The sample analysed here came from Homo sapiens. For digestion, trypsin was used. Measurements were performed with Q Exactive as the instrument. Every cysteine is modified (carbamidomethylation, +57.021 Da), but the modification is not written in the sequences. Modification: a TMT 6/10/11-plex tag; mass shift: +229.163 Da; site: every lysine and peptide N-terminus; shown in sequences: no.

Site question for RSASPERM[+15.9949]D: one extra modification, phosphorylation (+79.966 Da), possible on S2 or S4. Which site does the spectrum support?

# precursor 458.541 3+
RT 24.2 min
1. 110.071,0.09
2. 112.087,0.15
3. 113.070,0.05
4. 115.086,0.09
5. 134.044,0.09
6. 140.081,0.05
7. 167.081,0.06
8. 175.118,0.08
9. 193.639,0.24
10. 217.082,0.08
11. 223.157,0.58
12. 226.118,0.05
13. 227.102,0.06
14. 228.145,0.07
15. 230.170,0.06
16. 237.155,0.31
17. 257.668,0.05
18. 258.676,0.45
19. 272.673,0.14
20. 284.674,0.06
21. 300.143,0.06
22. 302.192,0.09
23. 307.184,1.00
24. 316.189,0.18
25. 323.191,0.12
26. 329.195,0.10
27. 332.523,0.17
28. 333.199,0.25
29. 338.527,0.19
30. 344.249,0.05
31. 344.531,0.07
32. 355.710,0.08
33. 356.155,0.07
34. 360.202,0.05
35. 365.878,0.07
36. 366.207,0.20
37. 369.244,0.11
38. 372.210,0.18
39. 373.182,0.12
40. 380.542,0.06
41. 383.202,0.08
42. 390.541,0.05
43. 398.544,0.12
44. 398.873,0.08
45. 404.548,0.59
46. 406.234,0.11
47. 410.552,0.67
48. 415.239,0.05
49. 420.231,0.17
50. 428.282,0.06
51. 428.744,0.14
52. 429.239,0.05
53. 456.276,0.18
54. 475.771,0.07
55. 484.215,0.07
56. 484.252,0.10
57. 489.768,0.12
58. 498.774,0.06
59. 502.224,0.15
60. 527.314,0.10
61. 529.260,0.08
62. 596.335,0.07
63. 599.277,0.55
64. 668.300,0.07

Compatible with b2²⁺ at 237.155 and b3²⁺ at 272.673: S4. Not compatible: S2. Result: site S4, RSAS[+79.9663]PERM[+15.9949]D.

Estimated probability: 99%
Interpreted peaks:
y1 134.044
b1²⁺ 193.639
b2²⁺ 237.155
b3²⁺ 272.673
y2-CH4SO 217.082
y3-CH4SO 373.182
y4-CH4SO 502.224
y5-CH4SO 599.277
b2-NH3 456.276
b3-NH3 527.314
b4-H3PO4²⁺ 307.184
b5-H3PO4²⁺ 355.710
b6-H3PO4²⁺ 420.231
int PER 383.202
imm(R-NH3) 112.087
intact tag 230.170